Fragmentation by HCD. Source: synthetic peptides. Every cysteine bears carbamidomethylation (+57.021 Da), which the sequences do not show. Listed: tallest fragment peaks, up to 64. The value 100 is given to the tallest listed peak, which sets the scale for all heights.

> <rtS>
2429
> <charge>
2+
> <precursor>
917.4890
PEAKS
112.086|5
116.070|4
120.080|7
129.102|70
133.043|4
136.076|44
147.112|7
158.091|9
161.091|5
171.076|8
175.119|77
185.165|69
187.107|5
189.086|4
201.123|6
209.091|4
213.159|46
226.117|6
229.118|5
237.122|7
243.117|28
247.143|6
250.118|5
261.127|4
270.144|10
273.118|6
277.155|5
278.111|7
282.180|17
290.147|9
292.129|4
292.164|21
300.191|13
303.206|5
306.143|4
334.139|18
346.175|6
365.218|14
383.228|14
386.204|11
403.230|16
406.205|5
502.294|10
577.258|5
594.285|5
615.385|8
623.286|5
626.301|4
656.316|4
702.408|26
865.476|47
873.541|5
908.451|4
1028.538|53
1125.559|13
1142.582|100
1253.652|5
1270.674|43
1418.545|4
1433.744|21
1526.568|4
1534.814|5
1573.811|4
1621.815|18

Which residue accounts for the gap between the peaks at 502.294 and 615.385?
The residue matching the gap of 113.091 is leucine or isoleucine (L/I), residue mass 113.084.

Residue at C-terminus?
R, arginine.

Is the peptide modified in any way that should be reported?
No modifications to list.

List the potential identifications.
LVSTYKNYYSLVLDR (prob. 0.99)

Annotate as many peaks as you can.
175.119  y1+ +R
290.147  y2+ +D
403.230  y3+ +L
502.294  y4+ +V
615.385  y5+ +L
702.408  y6+ +S
865.476  y7+ +Y
1028.538  y8+ +Y
1142.582  y9+ +N
1270.674  y10+ +K
1433.744  y11+ +Y
1621.815  y13+ +ST
213.159  b2+ +LV
300.191  b3+ +S
158.091  y1-NH3+
273.118  y2-NH3+
386.204  y3-NH3+
1125.559  y9-NH3+
1253.652  y10-NH3+
282.180  b3-H2O+
383.228  b4-H2O+
185.165  a2+
161.091  internal ST-CO
171.076  internal ST-H2O
187.107  internal VS
189.086  internal ST
201.123  internal SL
229.118  internal LD
250.118  internal NY-CO
278.111  internal NY
292.164  internal YK
406.205  internal YKN
112.086  imm. R-NH3
136.076  imm. Y

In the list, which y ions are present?
y1, y2, y3, y4, y5, y6, y7, y8, y9, y10, y11 and y13.

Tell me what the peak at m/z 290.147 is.
The peak at m/z 290.147 belongs to y2+, i.e. the last 2 residues (DR), charge 1+.